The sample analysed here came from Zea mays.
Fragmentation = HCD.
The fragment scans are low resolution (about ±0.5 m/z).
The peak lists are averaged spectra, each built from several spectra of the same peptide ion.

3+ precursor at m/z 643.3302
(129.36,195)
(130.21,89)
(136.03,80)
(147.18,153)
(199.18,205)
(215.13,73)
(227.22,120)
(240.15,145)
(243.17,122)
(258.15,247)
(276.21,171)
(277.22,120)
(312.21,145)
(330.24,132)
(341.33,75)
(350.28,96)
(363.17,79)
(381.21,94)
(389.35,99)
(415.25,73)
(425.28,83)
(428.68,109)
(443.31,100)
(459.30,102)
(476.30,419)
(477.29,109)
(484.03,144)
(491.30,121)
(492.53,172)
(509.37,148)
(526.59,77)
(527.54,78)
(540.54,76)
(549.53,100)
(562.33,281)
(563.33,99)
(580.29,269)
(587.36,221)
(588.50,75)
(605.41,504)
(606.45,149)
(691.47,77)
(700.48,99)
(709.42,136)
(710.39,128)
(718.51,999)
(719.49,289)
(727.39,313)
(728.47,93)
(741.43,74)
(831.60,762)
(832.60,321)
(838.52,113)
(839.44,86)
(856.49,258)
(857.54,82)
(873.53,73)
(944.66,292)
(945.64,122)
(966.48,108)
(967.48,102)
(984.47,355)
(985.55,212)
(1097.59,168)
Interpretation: ENHQAFEQLLIESLEK, confident, 99%
Modifications: none; Theoretical neutral mass: 1926.9687 Da; Backbone bonds with an ion: 13 of 15; Residues whose order the peaks leave open: E1-H3
Peaks accounted for: 147.18 [y1] | 276.21 [y2] | 363.17 [b3-18] | 381.21 [b3] | 389.35 [y3] | 428.68 [b7^2+] | 459.30 [y4-17] | 476.30 [y4] | 477.29 [y4 isotope] | 484.03 [b8-18^2+] | 491.30 [b4-18] | 509.37 [b4] | 540.54 [b9-18^2+] | 549.53 [b9^2+] | 562.33 [b5-18] | 580.29 [b5] | 587.36 [y5-18] | 588.50 [y5-18 isotope] | 605.41 [y5] | 606.45 [y5 isotope] | 700.48 [y6-18] | 709.42 [b6-18] | 718.51 [y6] | 719.49 [y6 isotope] | 727.39 [b6] | 728.47 [b6 isotope] | 831.60 [y7] | 832.60 [y7 isotope] | 838.52 [b7-18] | 856.49 [b7] | 857.54 [b7 isotope] | 944.66 [y8] | 945.64 [y8 isotope] | 966.48 [b8-18] | 984.47 [b8] | 985.55 [b8 isotope] | 1097.59 [b9]